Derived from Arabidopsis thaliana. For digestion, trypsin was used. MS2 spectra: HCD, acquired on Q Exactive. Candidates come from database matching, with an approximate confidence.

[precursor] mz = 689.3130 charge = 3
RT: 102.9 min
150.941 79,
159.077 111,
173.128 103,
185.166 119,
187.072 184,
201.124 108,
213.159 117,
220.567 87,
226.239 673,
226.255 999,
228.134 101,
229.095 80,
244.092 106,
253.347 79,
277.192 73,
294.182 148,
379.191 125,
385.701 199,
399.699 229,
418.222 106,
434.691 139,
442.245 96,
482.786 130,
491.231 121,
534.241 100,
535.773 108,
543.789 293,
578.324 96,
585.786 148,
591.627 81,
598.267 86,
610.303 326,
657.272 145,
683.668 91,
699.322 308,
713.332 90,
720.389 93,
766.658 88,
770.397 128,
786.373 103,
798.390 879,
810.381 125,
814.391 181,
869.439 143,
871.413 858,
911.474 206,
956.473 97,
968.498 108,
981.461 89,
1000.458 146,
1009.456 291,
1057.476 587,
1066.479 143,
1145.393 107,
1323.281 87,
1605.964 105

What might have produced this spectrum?
  NFRPDS[Phospho]VIGEGGFGC[Carbamidomethyl]VFK | 0.85
  NFRPDS[Phospho]VLGEGGFGC[Carbamidomethyl]VFK | 0.15
The sequence fits with Ile and with Leu.

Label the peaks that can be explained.
int. GE-CO = 159.077; int. VI-CO = 185.166; int. GE = 187.072; int. VI = 213.159; int. GEG = 244.092; y2 = 294.182; y6++ = 379.191; b7-H3PO4++ = 399.699; b3 = 418.222; y11++ = 585.786; b10++ = 598.267; y5 = 610.303; b6-H3PO4 = 699.322; b7-H3PO4 = 798.390; y7 = 814.391; y8 = 871.413; b8-H3PO4 = 911.474; b9-H3PO4 = 968.498; a8 = 981.461; y9 = 1000.458; b8 = 1009.456; y10 = 1057.476; b9 = 1066.479

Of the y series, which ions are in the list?
y2, y5, y6, y7, y8, y9, y10 and y11.

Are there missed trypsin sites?
None.

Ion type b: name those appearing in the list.
b3, b8, b9 and b10.